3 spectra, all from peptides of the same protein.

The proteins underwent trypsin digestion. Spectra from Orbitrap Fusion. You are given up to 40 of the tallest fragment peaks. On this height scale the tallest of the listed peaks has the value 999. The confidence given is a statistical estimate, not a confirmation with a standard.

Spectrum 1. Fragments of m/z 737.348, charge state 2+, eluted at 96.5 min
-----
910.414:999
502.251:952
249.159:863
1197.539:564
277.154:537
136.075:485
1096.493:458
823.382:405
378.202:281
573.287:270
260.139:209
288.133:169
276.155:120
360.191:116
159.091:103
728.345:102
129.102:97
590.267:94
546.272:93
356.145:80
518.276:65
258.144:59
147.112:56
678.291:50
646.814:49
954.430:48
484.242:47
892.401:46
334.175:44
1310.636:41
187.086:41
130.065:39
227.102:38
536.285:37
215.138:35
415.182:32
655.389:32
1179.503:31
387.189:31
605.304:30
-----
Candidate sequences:
  YLTWSSYAPEEK, 0.99
Peak assignments: 147.112 = y1+, 276.155 = y2+, 502.251 = y4+, 573.287 = y5+, 823.382 = y7+, 910.414 = y8+, 1096.493 = y9+, 1197.539 = y10+, 1310.636 = y11+, 277.154 = b2+, 378.202 = b3+, 129.102 = y1-H2O+, 258.144 = y2-H2O+, 387.189 = y3-H2O+, 484.242 = y4-H2O+, 892.401 = y8-H2O+, 590.267 = y10-H2O++, 646.814 = y11-H2O++, 360.191 = b3-H2O+, 546.272 = b4-H2O+, 954.430 = b8-H2O+, 249.159 = a2+, 728.345 = parent-H2O++, 215.138 = internal LT, 227.102 = internal PE, 260.139 = internal TW-CO, 288.133 = internal TW, 356.145 = internal PEE, 136.075 = Imm-Y, 159.091 = Imm-W

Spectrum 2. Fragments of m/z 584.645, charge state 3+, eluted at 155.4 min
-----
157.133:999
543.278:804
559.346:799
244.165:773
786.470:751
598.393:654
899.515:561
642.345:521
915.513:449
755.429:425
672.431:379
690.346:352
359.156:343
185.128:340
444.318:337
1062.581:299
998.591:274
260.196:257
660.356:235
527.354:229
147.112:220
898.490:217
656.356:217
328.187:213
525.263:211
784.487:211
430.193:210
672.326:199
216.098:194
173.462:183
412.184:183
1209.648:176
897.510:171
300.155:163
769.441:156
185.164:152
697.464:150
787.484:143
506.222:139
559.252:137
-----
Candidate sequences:
  AITEQFFENIDALLK, 0.99
Peak assignments: 147.112 = y1+, 260.196 = y2+, 444.318 = y4+, 559.346 = y5+, 672.431 = y6+, 786.470 = y7+, 915.513 = y8+, 1062.581 = y9+, 1209.648 = y10+, 185.128 = b2+, 543.278 = b5+, 690.346 = b6+, 769.441 = y7-NH3+, 897.510 = y8-H2O+, 898.490 = y8-NH3+, 660.356 = y11-H2O++, 525.263 = b5-H2O+, 672.326 = b6-H2O+, 157.133 = a2+, 300.155 = internal IDA, 359.156 = internal TEQ, 506.222 = internal TEQF
Looks chimeric with: SGAVDIVIVDSVAALVPK [z=3] - 216.098 = b3+, 244.165 = y2+, 430.193 = b5+, 527.354 = y5+, 598.393 = y6+, 642.345 = b7+, 697.464 = y7+, 755.429 = b8+, 784.487 = y8+, 899.515 = y9+, 998.591 = y10+

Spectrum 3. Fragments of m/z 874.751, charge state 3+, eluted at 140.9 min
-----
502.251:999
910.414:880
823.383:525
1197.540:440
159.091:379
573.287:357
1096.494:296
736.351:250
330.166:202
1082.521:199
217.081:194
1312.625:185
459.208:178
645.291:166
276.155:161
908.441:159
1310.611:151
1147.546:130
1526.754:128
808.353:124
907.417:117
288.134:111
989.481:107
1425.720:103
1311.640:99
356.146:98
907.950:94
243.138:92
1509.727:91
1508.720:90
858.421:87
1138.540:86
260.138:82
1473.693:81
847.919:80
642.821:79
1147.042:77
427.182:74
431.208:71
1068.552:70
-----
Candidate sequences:
  TDIEWYVNKYLTWSSYAPEEK, 0.99
Peak assignments: 276.155 = y2+, 502.251 = y4+, 573.287 = y5+, 736.351 = y6+, 823.383 = y7+, 910.414 = y8+, 1096.494 = y9+, 1197.540 = y10+, 1473.693 = y12+, 858.421 = y14++, 907.950 = y15++, 989.481 = y16++, 1082.521 = y17++, 1147.042 = y18++, 217.081 = b2+, 330.166 = b3+, 459.208 = b4+, 645.291 = b5+, 808.353 = b6+, 907.417 = b7+, 1312.625 = b10+, 1526.754 = b12+, 1138.540 = y18-NH3++, 1509.727 = b12-NH3+, 847.919 = b13-H2O++, 260.138 = internal TW-CO, 288.134 = internal TW, 356.146 = internal PEE, 427.182 = internal APEE, 159.091 = Imm-W, 1147.546 = y18++ 13C

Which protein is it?
Flavorubredoxin (ABID13_000168, A0A3E2VFB8, Enterocloster citroniae).

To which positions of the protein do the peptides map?
AITEQFFENIDALLK (55-69), TDIEWYVNKYLTWSSYAPEEK (234-254), YLTWSSYAPEEK (243-254).

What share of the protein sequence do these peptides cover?
Sequence coverage is 9% (36 of 400 residues).